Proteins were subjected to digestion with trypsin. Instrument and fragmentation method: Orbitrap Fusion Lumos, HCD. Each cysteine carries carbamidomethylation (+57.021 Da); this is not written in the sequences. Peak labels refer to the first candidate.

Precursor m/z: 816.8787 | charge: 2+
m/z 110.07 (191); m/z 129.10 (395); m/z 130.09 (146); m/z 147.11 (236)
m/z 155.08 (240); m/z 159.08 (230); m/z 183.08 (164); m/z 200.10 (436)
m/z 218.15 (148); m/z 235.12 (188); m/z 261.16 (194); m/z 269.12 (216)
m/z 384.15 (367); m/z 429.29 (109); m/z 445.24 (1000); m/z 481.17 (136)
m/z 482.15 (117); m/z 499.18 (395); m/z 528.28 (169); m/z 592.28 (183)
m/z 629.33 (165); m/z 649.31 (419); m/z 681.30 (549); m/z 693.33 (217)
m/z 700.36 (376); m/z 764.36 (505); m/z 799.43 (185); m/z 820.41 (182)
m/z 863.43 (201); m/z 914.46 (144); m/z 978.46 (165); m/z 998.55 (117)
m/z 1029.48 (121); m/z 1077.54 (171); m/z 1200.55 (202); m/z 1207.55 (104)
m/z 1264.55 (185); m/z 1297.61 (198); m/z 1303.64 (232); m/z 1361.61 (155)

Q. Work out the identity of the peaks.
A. 445.24 = y5+ | 681.30 = y14++ | 764.36 = y8+ | 649.31 = y14-CH4SO++ | 499.18 = internal PGNDD | 129.10 = y1-H2O+ | 700.36 = y8-CH4SO+ | 384.15 = internal PGND | 155.08 = internal PG | 147.11 = y1+ | 159.08 = b2+ | 693.33 = y7+ | 269.12 = internal PGN | 1200.55 = y13-CH4SO+ | 863.43 = y9+ | 1297.61 = y14-CH4SO+ | 261.16 = y3+ | 799.43 = y9-CH4SO+ | 1264.55 = y13+ | 592.28 = y6+ | 528.28 = y6-CH4SO+ | 978.46 = y10+ | 629.33 = y7-CH4SO+ | 1361.61 = y14+ | 130.09 = y1-NH3+ | 914.46 = y10-CH4SO+ | 1029.48 = y11-CH4SO+

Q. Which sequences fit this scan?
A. TGLPGNDDVATM(ox)PSGGK
Assignment confidence: confident
Lower-ranked matches: none in contention

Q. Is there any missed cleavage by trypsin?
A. It has none.

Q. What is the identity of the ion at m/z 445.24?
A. It is y5+ at m/z 445.24: the last 5 residues (PSGGK), charge 1+.

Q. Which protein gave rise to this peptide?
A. Teneurin-2 (TENM2, Q9NT68), residues 420 to 436.